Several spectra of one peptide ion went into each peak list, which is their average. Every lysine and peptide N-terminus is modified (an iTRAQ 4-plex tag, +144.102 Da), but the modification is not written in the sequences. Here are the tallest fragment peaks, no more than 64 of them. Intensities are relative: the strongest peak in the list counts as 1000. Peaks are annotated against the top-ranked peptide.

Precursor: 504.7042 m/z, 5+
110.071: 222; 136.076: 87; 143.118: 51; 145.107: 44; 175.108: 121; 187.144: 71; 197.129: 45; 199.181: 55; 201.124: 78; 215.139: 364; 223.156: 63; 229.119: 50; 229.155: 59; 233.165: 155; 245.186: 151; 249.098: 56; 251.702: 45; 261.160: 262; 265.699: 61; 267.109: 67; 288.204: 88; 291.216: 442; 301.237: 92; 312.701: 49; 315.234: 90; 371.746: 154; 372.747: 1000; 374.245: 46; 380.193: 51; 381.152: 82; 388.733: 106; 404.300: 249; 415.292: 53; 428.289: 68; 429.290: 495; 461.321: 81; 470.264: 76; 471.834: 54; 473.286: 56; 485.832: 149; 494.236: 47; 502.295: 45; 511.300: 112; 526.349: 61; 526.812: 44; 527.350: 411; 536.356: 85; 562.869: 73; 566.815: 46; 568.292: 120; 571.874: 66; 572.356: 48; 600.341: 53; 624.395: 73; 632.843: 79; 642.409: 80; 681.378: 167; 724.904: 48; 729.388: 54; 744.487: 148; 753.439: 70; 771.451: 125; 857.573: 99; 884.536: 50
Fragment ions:
- 110.071: imm. H
- 145.107: cleaved tag
- 187.144: internal LT-CO
- 197.129: internal LT-H2O
- 201.124: internal DL-CO
- 215.139: internal LT
- 229.119: internal DL
- 249.098: internal EH-H2O
- 265.699: b2++
- 267.109: internal EH
- 291.216: y1
- 312.701: y4-H2O++
- 315.234: b3++
- 372.747: b4++
- 380.193: internal EHI
- 381.152: internal NEH
- 404.300: y2
- 429.290: b5++
- 485.832: b6++
- 494.236: internal LNEH
- 502.295: y7-H2O++
- 511.300: y7++
- 527.350: b7-H2O++
- 536.356: b7++
- 562.869: b8-H2O++
- 566.815: y8-H2O++
- 571.874: b8++
- 624.395: y4-H2O
- 632.843: y9++
- 642.409: y4
- 724.904: y11++
- 744.487: b4
- 753.439: y5-H2O
- 771.451: y5
- 857.573: b5
- 884.536: y6
Peptide call: KLVDLLTALNEHIEHTIK
Probability correct: 0.99
PTMs: only the fixed ones
Chemical formula: C106[13C]9H195N28[15N]3O31
Bond coverage: 14 of 17

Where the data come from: The origin of the sample is Plasmodium falciparum. Fragmentation: HCD.